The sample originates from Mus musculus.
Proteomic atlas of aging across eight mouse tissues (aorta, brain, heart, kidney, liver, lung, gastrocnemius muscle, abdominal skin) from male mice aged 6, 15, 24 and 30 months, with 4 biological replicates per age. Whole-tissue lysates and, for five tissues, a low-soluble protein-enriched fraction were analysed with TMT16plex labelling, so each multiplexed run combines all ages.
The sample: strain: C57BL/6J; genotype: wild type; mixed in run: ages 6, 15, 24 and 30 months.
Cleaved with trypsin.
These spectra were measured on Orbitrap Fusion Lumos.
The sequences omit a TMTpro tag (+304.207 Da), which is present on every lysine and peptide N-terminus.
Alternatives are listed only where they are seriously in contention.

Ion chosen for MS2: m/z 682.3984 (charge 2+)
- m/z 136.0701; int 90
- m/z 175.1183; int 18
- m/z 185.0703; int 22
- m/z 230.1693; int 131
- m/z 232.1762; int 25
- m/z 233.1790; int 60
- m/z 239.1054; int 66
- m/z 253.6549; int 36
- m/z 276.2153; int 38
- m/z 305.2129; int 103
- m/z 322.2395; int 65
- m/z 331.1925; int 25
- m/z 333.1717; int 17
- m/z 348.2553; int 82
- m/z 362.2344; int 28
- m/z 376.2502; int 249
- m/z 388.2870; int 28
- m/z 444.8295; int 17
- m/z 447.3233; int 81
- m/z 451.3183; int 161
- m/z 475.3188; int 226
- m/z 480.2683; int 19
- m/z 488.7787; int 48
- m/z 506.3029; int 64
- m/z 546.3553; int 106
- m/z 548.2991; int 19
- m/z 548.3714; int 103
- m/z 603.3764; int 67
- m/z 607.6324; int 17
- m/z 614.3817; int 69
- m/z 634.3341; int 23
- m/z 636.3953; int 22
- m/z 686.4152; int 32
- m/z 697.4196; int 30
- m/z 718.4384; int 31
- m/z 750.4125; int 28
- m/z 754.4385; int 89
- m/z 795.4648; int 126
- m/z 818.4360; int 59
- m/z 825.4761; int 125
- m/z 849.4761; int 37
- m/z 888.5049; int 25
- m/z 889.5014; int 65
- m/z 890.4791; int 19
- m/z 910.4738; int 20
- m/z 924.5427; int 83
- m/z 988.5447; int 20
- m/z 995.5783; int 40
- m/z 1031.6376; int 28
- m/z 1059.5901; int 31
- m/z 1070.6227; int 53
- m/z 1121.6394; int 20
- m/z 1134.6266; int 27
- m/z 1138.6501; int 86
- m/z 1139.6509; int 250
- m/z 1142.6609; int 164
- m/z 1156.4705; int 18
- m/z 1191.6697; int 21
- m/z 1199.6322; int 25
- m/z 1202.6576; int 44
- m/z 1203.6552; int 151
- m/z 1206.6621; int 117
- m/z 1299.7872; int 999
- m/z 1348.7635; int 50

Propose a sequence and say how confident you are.
AVAGM[+15.9949]YK (very strong)

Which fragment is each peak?
451.3183 y1
614.3817 y2
818.4360 y4
988.5447 y6
376.2502 b1
475.3188 b2
546.3553 b3
603.3764 b4
750.4125 b5
697.4196 y3-CH4SO
754.4385 y4-CH4SO
825.4761 y5-CH4SO
924.5427 y6-CH4SO
686.4152 b5-CH4SO
849.4761 b6-CH4SO
348.2553 a1
447.3233 a2
305.2129 cleaved tag